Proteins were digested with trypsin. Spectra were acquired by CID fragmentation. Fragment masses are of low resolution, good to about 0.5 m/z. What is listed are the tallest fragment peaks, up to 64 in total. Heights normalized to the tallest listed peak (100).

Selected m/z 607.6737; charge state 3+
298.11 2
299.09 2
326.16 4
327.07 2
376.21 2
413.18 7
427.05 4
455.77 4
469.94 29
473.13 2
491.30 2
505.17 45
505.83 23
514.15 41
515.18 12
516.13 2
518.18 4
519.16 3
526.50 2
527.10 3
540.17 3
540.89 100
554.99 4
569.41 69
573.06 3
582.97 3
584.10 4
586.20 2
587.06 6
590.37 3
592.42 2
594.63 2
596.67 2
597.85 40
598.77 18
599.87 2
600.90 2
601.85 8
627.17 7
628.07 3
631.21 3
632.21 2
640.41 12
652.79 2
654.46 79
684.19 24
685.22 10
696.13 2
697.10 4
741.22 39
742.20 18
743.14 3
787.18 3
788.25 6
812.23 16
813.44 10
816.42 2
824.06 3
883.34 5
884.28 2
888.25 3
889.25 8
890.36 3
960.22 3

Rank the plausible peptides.
[TMT6plex]-SHLEELAAGGIPIER - firm, 99%

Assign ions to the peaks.
540.89 → b(8)(2+)
654.46 → b(11)(2+)
569.41 → b(9)(2+)
505.17 → b(7)(2+)
514.15 → y(4)
597.85 → b(10)(2+)
741.22 → y(7)
469.94 → b(6)(2+)
684.19 → y(6)
742.20 → y(7)+i
812.23 → y(8)
515.18 → y(4)+i
685.22 → y(6)+i
627.17 → y(5)
883.34 → y(9)
628.07 → y(5)+i
884.28 → y(9)+i
696.13 → b(4)

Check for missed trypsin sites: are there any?
Missed cleavages: none.

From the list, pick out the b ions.
b4, b6, b7, b8, b9, b10 and b11.